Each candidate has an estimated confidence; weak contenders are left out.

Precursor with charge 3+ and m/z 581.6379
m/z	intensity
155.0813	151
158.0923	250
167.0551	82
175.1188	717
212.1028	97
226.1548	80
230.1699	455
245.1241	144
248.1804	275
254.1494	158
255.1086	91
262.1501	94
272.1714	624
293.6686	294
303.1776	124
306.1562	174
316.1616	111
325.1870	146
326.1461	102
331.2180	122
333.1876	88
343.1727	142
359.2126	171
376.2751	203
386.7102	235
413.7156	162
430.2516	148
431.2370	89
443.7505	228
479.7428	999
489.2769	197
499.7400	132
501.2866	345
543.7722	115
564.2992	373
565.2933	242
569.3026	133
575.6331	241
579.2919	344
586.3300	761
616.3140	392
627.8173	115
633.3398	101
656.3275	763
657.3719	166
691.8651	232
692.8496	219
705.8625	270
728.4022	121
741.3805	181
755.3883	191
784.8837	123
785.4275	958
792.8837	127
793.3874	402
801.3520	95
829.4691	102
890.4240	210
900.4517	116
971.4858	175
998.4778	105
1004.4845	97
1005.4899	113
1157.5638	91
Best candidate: [TMT6plex]-EAADRADGAAPGVASR
Match probability: 99%
Next best: none found
Molecular formula: C68[13C]4H120N23[15N]O26; Precursor error: +0.5 ppm; Explained intensity: 73%; Bond coverage: 15 of 15; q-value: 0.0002; Precursor neutral mass: 1741.892 Da
Peak identities: 479.7428 = b7++, 785.4275 = y9+, 656.3275 = b12++, 586.3300 = y6+, 175.1188 = y1+, 230.1699 = whole tag, 616.3140 = b4+, 564.2992 = y12++, 501.2866 = b3+, 579.2919 = b10++, 293.6686 = y6++, 705.8625 = b13++, 158.0923 = y1-NH3+, 575.6331 = prec-H2O+++, 386.7102 = b5++, 692.8496 = y15++, 489.2769 = y5+, 755.3883 = b5-NH3+, 741.3805 = b14++, 971.4858 = y11+, 359.2126 = b1+, 657.3719 = y7+, 413.7156 = b6-NH3++, 254.1494 = internal-PGV, 155.0813 = internal-PG, 430.2516 = b2+, 325.1870 = internal-APGV, 245.1241 = y2-NH3+, 343.1727 = internal-ADR, 569.3026 = y6-NH3+, 499.7400 = b8-NH3++, 331.2180 = a1+, 728.4022 = y8+, 900.4517 = y10+, 543.7722 = b9++, 627.8173 = b11++, 316.1616 = y3-NH3+, 998.4778 = b8-NH3+, 262.1501 = y2+, 1157.5638 = b10+, 333.1876 = y3+

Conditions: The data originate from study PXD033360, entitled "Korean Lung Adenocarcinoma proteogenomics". The sample comes from Homo sapiens. Sample details: material: lung tissue; clinical group: never-smoker lung adenocarcinoma without EGFR or ALK alteration; extract: tryptic peptides, high-pH reversed-phase fraction, global proteome; fraction: 1. Protease: trypsin. Instrument and fragmentation method: Q Exactive, HCD.